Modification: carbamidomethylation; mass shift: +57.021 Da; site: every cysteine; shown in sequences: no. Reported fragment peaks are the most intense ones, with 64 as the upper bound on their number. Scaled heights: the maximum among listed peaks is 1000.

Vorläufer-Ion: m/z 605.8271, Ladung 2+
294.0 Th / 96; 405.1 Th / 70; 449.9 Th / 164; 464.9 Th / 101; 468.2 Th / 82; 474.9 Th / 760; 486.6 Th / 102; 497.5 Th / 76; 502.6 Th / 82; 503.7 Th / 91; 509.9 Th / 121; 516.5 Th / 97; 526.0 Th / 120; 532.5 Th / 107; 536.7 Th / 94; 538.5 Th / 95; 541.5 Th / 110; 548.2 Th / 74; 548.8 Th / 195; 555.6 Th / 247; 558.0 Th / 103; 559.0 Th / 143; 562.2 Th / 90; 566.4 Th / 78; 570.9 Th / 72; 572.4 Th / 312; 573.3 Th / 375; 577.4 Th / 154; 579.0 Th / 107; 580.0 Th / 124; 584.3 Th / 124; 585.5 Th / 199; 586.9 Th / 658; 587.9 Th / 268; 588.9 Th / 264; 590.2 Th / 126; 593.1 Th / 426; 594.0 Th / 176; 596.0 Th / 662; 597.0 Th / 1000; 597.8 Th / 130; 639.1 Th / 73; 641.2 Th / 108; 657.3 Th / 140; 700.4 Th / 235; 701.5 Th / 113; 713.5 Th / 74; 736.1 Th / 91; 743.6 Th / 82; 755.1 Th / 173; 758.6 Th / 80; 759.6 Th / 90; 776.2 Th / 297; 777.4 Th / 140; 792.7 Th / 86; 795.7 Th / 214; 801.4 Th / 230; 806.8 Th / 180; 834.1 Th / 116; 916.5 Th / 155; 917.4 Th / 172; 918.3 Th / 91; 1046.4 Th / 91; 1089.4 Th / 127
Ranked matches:
* FDFTKPLNTK (good)
Precursor mass error: +0.2 ppm
Bond coverage: 6 of 9
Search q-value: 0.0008
Source protein: Mitochondrial import receptor subunit TOM40-1 (KP509_22G037300, A0A8T2S6S4)
Organism: Ceratopteris richardii
Precursor neutral mass: 1209.640 Da
Order not shown by the fragments: L7-K10
Matched peaks: p-18^2+ (597.0), y_8^2+ (474.9), y_5 (572.4), y_6 (700.4), y_7 (801.4), y_6 M+1 (701.5), y_9^2+ (532.5), b_9-18 or y_9-17 (1046.4), b_6 (736.1), b_5 (639.1)

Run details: Sample: Ceratopteris richardii. The sample: run type: fraction series; material: frond extract; extract: native extract, size exclusion chromatography. Protein cleavage by trypsin. The mass spectrometer used for acquisition was Orbitrap Fusion. Fragment masses are of low resolution, good to about 0.5 m/z.